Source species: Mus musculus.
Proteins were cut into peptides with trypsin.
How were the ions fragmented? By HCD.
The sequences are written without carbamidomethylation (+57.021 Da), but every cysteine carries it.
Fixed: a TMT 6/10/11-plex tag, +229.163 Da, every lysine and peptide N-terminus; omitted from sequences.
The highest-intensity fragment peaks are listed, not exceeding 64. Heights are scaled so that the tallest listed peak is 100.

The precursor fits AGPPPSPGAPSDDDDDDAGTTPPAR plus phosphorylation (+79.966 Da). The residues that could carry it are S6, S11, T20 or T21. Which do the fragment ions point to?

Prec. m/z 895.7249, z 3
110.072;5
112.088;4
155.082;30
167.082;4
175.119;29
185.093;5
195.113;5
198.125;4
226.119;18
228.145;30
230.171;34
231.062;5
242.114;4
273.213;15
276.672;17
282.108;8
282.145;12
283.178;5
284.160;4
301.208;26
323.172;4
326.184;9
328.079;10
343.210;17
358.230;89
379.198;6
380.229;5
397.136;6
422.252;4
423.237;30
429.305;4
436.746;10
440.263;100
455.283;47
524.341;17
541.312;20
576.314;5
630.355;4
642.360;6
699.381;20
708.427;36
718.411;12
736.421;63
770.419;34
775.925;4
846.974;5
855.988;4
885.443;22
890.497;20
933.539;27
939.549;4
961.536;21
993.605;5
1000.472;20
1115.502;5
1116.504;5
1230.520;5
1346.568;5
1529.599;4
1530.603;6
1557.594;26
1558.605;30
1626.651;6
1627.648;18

The site of modification is S11; the peptide is AGPPPSPGAPS(ph)DDDDDDAGTTPPAR. There is a fit between b(6) at 736.421, b(8) at 890.497 and b(9) at 961.536 and S11, and none between b(6) at 736.421, b(8) at 890.497 and b(9) at 961.536 and S6. When tested against y(7) at 699.381, y(8) at 770.419 and y(9) at 885.443, the placement at S11 holds and the placement at T20 does not. The site that agrees with y(5) at 541.312, y(8) at 770.419 and y(9) at 885.443 is S11 and not T21.

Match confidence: very high
Annotation: 112.088 -> immonium R-NH3, 155.082 -> GP internal, 167.082 -> PS-H2O internal, 175.119 -> y(1), 185.093 -> PS internal, 195.113 -> PP internal, 226.119 -> PGA internal, 228.145 -> y(2)-H2O, 230.171 -> intact tag, 231.062 -> DD internal, 242.114 -> SPG internal, 273.213 -> a(1), 282.145 -> PPS internal, 301.208 -> b(1), 323.172 -> PGAP internal, 326.184 -> y(3)-NH3, 343.210 -> y(3), 358.230 -> b(2), 379.198 -> PPPS internal, 422.252 -> y(4)-H2O, 423.237 -> y(4)-NH3, 440.263 -> y(4), 455.283 -> b(3), 541.312 -> y(5), 642.360 -> y(6), 699.381 -> y(7), 708.427 -> a(6), 718.411 -> b(6)-H2O, 736.421 -> b(6), 770.419 -> y(8), 885.443 -> y(9), 890.497 -> b(8), 933.539 -> a(9), 961.536 -> b(9), 1000.472 -> y(10), 1115.502 -> y(11), 1116.504 -> y(11)+i, 1230.520 -> y(12), 1529.599 -> y(15)-H3PO4, 1530.603 -> y(15)-H3PO4+i, 1626.651 -> y(16)-H3PO4